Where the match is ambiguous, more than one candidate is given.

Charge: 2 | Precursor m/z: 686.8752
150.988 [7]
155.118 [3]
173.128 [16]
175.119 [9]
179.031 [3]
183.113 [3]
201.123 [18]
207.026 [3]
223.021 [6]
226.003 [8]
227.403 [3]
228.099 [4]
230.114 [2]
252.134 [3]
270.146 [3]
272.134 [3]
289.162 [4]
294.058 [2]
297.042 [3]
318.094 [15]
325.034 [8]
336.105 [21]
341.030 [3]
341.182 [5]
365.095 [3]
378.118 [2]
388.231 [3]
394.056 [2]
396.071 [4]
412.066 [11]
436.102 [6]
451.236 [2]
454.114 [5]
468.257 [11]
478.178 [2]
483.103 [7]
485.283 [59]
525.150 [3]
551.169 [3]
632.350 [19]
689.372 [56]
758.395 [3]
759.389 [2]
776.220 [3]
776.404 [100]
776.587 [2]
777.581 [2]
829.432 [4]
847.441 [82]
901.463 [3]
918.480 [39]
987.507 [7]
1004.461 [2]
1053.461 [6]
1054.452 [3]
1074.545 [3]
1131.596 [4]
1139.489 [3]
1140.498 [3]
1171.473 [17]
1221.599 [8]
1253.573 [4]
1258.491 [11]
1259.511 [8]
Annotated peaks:
175.119 y1
1131.596 y10
Interpretation: LQAELQTDVSLR - low
Measured neutral mass: 1371.736 Da

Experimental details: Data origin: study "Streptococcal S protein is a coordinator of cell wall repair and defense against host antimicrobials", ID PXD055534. The sample originates from Streptococcus pneumoniae D39. Experimental condition: strain: D39; material: cell lysate; medium: C+Y medium; time: exponential phase (OD600 0.2); extract: GFP-Trap pull-down. Proteins were proteolysed with trypsin. The data come from Orbitrap Exploris 480.